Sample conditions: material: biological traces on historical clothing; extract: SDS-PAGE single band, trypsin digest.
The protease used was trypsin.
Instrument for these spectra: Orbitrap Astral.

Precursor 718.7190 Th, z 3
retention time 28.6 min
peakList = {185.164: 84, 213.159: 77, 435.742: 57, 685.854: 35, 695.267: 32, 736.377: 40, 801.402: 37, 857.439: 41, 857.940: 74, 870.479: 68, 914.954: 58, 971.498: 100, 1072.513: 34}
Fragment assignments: 870.479 = y7, 435.742 = y7^2, 685.854 = y12^2, 736.377 = y13^2, 857.439 = y15^2, 914.954 = y16^2, 971.498 = y17^2, 213.159 = b2, 185.164 = a2, 857.940 = y15^2 isotope
Match: LVIDLETNGTLDPEEAIRR (60%); else LVLDLETNGTLDPEEAIRR (25%)
I/L variants: identical fragment masses.
Neutral mass: 2153.135 Da